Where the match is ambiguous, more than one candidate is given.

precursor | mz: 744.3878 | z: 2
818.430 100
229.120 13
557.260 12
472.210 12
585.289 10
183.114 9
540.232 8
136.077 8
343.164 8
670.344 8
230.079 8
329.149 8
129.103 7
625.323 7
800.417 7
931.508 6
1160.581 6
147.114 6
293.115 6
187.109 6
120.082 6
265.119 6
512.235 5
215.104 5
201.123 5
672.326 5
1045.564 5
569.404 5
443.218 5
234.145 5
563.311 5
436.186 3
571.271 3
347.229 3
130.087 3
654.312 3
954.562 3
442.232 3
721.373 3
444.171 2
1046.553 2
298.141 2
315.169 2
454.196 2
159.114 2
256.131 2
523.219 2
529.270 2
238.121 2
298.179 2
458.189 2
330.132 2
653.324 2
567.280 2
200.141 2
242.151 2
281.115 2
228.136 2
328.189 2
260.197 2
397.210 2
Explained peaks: 147.114 y1, 234.145 y2, 347.229 y3, 563.311 y5, 721.373 y7, 818.430 y8, 931.508 y9, 1045.564 y10, 1160.581 y11, 229.120 b2, 328.189 b3, 443.218 b4, 557.260 b5, 670.344 b6, 129.103 y1-H2O, 130.087 y1-NH3, 800.417 y8-H2O, 540.232 b5-NH3, 653.324 b6-NH3, 201.123 a2, 187.109 int. DV-CO, 200.141 int. NI-CO, 215.104 int. DV, 228.136 int. NI, 230.079 int. DN, 238.121 int. PSA-H2O, 256.131 int. PSA, 298.179 int. IPS, 329.149 int. VDN, 330.132 int. DVD, 343.164 int. DNI, 442.232 int. VDNI, 472.210 int. PSASE, 585.289 int. PSASEI
Sequence: LDVDNIPSASEISK 0.99
Molecular formula: C63H106N16O25
Precursor error: +6.4 ppm
Order not shown by the fragments: L1-D2, S8-A9, S10-E11

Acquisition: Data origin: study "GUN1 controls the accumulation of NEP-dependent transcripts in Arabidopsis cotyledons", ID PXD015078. The sample comes from Arabidopsis thaliana. Proteins were subjected to digestion with trypsin. Analysis was carried out on Q Exactive.